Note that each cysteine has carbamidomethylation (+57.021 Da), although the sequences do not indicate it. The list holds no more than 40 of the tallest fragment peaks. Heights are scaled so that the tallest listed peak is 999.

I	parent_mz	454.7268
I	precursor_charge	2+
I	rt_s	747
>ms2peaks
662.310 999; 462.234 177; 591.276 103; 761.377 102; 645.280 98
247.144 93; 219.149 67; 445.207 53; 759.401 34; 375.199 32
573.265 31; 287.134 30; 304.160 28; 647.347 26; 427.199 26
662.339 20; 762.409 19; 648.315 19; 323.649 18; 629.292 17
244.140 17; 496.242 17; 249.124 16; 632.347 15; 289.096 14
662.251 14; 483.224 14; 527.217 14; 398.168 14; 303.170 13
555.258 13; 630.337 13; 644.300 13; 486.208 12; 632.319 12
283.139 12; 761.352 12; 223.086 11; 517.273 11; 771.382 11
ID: FVAESAER (very strong)
Elemental formula: C39H61N11O14
Monoisotopic mass: 907.4399 Da
Matched intensity: 81%
Organism: Brucella abortus
Order not shown by the fragments: E7-R8
Identified fragments: y2 (304.160); y3 (375.199); y4 (462.234); y5 (591.276); y6 (662.310); y7 (761.377); b2 (247.144); y2-NH3 (287.134); y4-NH3 (445.207); y5-H2O (573.265); y6-H2O (644.300); y6-NH3 (645.280); a2 (219.149)

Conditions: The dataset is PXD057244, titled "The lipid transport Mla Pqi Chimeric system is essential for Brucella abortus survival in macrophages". Derived from Brucella abortus. Enzyme: trypsin. The mass spectrometer used for acquisition was timsTOF Pro.